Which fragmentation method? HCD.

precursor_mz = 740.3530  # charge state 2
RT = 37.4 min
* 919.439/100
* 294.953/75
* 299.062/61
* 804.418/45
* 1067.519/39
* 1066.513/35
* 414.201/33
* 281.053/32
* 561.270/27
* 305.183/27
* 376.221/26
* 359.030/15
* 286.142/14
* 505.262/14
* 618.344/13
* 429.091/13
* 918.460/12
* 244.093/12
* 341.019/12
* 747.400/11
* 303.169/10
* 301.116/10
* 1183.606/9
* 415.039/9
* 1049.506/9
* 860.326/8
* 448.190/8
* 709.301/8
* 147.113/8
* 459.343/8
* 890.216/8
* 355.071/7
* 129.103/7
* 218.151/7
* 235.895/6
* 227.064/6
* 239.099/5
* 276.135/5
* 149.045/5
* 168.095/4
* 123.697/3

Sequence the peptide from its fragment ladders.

A precursor at m/z 740.3530 with charge 2+ means a neutral mass of 1478.691 Da.

y ladder, read from the C-terminal end, beginning with water plus a proton (19.018):
y1 147.113: +128.095 = K
y2 218.151: +71.038 = A
y3 305.183: +87.032 = S
y4 376.221: +71.038 = A
y5 505.262: +129.041 = E
y6 618.344: +113.082 = L/I
y7 747.400: +129.056 = E
y8 804.418: +57.018 = G
y9 919.439: +115.021 = perhaps D
y10 1066.513: +147.074 = F
From the last y ion up to MH+: 413.19 = an unresolved gap

b series, reading in from the N-terminus, initial value a proton (1.007):
b? 286.142: +285.135 = a gap consistent with E + R, or V + W
b? 414.201: +128.059 = Q
b? 561.270: +147.069 = F

Reading, N- to C-terminus: [285.135]QF[115.021]GELEASAK (unresolved stretches are given as masses). Leu and Ile weigh the same, so both are written L.

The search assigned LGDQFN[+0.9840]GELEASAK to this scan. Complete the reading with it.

285.135 Da is LGD, whose residues add up to 285.132.
115.021 Da is N[+0.9840], whose residues add up to 115.027.
Whole peptide: calculated 1478.689 Da, measured 1478.691.

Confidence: 99%
Ion assignments: 129.10 y1-H2O; 147.11 y1; 218.15 y2; 244.09 internal DQ; 276.14 internal QF; 286.14 b3; 301.12 internal GDQ; 305.18 y3; 376.22 y4; 414.20 b4; 505.26 y5; 561.27 b5; 618.34 y6; 747.40 y7; 804.42 y8; 919.44 y9; 1066.51 y10; 1067.52 y10 isotope